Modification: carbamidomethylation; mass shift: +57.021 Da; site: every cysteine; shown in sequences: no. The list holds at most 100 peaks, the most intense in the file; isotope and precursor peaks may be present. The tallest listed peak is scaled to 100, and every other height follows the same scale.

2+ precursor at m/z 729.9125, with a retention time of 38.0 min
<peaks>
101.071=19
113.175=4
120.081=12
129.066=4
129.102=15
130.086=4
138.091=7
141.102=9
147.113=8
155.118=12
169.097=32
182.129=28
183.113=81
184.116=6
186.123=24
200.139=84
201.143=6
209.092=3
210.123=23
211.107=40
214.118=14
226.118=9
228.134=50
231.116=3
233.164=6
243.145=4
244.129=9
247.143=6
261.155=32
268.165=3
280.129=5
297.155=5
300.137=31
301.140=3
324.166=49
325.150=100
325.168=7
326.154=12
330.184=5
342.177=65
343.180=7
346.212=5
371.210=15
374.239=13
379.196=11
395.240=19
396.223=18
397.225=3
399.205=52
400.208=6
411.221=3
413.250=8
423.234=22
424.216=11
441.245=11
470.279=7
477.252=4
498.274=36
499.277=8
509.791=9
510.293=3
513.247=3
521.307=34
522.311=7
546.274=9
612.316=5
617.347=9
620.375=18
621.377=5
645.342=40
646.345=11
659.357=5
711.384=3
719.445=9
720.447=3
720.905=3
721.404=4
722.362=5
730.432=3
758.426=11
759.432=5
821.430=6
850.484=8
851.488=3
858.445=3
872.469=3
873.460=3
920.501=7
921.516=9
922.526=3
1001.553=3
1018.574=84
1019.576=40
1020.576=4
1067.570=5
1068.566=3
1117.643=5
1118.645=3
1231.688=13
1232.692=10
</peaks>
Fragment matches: y1 147.113, y2 261.155, y3 374.239, y4 521.307, y5 620.375, y6 719.445, y7 850.484, y8 921.516, y9 1018.574, y9^2 509.791, y10 1117.643, y11 1231.688, b2 228.134, b3 342.177, b4 441.245, y1-H2O 129.102, y1-NH3 130.086, y2-H2O 243.145, y2-NH3 244.129, y9-NH3 1001.553, b2-H2O 210.123, b2-NH3 211.107, b3-H2O 324.166, b3-NH3 325.150, b4-H2O 423.234, b4-NH3 424.216, b7-H2O 722.362, b8-H2O 821.430, b9-H2O 920.501, b10-H2O 1067.570, a1 101.071, a2 200.139, a4 413.250, parent-H2O^2 720.905, int. PA-CO 141.102, int. PA 169.097, int. VN-CO 186.123, int. VN 214.118, int. MV 231.116, int. VF 247.143, int. VPA 268.165, int. PAM 300.137, int. MVV 330.184, int. VVF 346.212, int. VPAM 399.205, int. MVVF 477.252, int. PAMVV 498.274, int. PAMVVF 645.342, imm F 120.081, a2 iso1 201.143, int. PAM iso1 301.140, b3-H2O iso1 325.168, b3-NH3 iso1 326.154, b3 iso1 343.180, int. VPAM iso1 400.208, int. PAMVV iso1 499.277, y9^2 iso1 510.293, y4 iso1 522.311, y5 iso1 621.377, int. PAMVVF iso1 646.345, y6 iso1 720.447, parent-H2O^2 iso1 721.404, y7 iso1 851.488, y8 iso1 922.526, y9 iso1 1019.576, y9 iso2 1020.576, b10-H2O iso1 1068.566, y10 iso1 1118.645, y11 iso1 1232.692
Ranked matches:
  QVNVPAMVVFINK, very high, 99%
Mods: none; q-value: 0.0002; Neutral mass: 1457.810 Da

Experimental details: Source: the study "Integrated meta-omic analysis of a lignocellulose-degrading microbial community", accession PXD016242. Recorded for this sample: organism: SEM1b microbial consortium (Ruminiclostridium thermocellum, Coprothermobacter proteolyticus, Methanothermobacter thermautotrophicus and others); material: cells from culture; medium: spruce cellulose medium; time: 13 h. The protease here was trypsin. The fragmentation method was HCD, and the measurements were made on Q Exactive.